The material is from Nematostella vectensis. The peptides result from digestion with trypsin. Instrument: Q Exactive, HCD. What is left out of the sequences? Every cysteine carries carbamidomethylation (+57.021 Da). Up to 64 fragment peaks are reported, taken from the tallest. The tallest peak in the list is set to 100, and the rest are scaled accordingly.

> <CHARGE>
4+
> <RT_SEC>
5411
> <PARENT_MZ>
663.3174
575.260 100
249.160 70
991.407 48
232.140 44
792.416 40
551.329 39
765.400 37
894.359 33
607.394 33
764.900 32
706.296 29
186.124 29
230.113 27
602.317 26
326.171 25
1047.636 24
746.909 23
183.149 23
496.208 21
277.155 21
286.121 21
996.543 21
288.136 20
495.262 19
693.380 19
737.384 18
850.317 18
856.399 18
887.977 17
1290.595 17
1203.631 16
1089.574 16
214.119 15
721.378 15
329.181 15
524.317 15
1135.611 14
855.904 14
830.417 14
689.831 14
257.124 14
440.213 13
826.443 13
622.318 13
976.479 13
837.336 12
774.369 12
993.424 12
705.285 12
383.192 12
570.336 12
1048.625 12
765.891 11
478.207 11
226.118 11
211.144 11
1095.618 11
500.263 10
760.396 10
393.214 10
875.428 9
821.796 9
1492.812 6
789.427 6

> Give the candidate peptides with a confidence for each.
IFSHHVAPTVGGPIDMPGMMPMDGR
Reliability: firm, 99%
Close rivals: none

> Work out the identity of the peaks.
214.119 internal VGG, 232.140 y2, 286.121 internal MPG, 288.136 y5²⁺, 326.171 internal PID, 383.192 internal GPID, 478.207 y4, 496.208 y9²⁺, 575.260 y5, 602.317 b12²⁺, 622.318 b5, 693.380 a6, 706.296 y6, 721.378 b6, 764.900 b15²⁺, 765.400 b15²⁺+i, 792.416 b7, 830.417 b16²⁺, 837.336 y7, 894.359 y8, 991.407 y9, 1089.574 b10, 1203.631 b12

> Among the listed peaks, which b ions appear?
b5, b6, b7, b10, b12, b15 and b16.